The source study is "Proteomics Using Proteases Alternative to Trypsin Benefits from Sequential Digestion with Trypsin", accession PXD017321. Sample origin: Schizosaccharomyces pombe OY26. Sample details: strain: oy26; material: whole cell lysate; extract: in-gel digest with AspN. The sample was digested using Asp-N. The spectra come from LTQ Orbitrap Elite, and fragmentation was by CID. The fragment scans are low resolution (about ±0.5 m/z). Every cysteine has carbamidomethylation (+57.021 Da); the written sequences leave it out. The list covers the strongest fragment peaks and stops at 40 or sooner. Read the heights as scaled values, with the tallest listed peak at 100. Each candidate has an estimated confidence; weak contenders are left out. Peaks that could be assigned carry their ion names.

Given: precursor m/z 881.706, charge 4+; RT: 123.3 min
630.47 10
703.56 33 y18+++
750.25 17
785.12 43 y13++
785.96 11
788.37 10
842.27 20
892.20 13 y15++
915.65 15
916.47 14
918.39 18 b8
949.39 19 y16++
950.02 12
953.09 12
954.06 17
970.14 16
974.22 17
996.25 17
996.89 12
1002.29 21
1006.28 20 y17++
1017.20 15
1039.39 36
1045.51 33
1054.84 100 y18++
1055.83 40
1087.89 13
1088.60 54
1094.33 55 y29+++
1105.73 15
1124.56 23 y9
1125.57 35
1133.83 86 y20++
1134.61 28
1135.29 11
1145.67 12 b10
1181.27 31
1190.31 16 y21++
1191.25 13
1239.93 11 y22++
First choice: DEFEQLGVKVLGTPIDTIITTEDRELFARAM(ox)
Confidence in the match: fairly high, 90%
Modified residues: oxidation on M31; Bonds covered: 11 of 30; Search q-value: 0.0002; Protein: Multifunctional protein ura1 (ura1, Q09794); Species: Schizosaccharomyces pombe; Order not shown by the fragments: D1-E2, F3-V8, G12-T13, T17-I18, I19-E22, D23-M31